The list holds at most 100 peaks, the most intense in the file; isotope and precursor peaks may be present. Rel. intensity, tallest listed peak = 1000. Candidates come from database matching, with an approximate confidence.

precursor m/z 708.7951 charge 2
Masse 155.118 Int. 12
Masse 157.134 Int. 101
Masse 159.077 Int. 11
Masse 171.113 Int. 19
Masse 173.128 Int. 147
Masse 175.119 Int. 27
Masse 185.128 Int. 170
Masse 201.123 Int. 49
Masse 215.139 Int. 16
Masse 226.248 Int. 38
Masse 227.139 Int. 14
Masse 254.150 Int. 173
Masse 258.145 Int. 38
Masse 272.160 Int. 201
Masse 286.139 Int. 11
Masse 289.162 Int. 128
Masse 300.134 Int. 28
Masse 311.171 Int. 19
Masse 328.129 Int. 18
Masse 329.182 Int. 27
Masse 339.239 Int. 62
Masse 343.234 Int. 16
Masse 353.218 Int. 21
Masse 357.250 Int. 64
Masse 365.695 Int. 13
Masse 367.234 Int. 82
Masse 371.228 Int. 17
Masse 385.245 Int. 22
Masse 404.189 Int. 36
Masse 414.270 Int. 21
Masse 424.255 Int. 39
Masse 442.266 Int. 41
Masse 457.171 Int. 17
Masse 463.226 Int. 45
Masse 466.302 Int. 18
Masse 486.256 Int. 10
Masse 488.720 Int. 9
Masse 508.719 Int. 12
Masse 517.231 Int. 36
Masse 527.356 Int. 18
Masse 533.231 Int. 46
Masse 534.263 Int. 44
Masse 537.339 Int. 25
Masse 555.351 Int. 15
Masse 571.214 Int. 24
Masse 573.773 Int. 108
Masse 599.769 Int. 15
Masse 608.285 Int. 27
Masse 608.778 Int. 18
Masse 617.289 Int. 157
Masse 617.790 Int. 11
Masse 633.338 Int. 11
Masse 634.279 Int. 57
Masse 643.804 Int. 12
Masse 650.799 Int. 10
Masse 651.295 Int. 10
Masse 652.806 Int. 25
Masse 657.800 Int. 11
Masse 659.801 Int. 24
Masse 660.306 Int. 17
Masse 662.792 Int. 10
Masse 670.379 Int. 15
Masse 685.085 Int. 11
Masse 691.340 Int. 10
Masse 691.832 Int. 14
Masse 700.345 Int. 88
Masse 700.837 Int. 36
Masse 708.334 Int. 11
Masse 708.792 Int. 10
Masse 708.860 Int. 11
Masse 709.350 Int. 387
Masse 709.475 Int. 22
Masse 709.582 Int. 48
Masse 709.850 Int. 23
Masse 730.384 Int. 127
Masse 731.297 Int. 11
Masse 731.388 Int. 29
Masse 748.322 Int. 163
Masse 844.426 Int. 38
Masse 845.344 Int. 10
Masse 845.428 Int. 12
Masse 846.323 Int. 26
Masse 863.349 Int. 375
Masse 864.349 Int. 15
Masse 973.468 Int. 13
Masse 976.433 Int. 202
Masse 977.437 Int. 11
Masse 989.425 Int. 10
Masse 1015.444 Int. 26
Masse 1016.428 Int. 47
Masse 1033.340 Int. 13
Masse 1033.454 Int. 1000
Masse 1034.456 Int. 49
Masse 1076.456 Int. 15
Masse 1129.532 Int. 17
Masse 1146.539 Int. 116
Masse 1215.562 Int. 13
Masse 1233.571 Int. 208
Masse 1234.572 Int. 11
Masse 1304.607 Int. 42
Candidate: ES[+79.9663]FENPVAGSGSR
Assignment confidence: 90%
Close rivals: nothing close
Modified residues: phosphorylation on S2; Chemical formula: C55H86N17O25P; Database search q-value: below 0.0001; Observed mass: 1415.576 Da
Annotated peaks:
ion	m/z
y1	175.12
y8^2	365.70
y5	463.23
y6	534.26
y7	633.34
prec-98^2	659.80
prec-98^2 isotope	660.31
prec^2	708.79
y8	730.38
y8 isotope	731.39
y9	844.43
y9 isotope	845.43
y10	973.47
Probably co-isolated: LASIGLDNTEDNR (2+, m/z 709.35): b2 185.13, b3 272.16, y2 289.16, b4 385.25, y3 404.19, b5 442.27, y4 533.23, b6 555.35, y5 634.28, b7 670.38, y6 748.32, y7 863.35, y8 976.43, y9 1033.45, b11 1129.53, y10 1146.54, y11 1233.57, y12 1304.61

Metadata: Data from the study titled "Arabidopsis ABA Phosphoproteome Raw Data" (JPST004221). Sampled organism(s): Arabidopsis thaliana. Recorded for this sample: strain: Col-0; genotype: wild type; material: root; treatment: abscisic acid (ABA); dose: 50 µM; time: 0 min; extract: phosphopeptide enrichment (HAMMOC). Proteins were proteolysed with trypsin. Acquired on Q Exactive with HCD.